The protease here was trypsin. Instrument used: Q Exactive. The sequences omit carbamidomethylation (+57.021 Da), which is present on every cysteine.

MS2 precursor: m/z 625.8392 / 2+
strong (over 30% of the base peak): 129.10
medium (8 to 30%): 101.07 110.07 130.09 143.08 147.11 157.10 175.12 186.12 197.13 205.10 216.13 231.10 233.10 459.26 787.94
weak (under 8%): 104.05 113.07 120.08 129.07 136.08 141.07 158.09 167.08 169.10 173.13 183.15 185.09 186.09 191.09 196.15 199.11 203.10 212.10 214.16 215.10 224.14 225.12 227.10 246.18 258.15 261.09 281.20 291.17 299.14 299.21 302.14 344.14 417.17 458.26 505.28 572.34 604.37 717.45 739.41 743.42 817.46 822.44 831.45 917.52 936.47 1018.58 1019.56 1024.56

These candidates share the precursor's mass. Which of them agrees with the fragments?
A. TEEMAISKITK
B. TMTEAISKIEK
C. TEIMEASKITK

It is B, TMTEAISKIEK. A count of matched b and y ions gives 2 for A, 6 for B and 2 for C.

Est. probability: 99%
Assigned peaks: M immonium = 104.05, y(1)-H2O = 129.10, y(1)-NH3 = 130.09, y(1) = 147.11, a(2) = 205.10, b(2) = 233.10, y(2)-H2O = 258.15, y(5) = 604.37, y(6) = 717.45, y(8) = 917.52, y(9) = 1018.58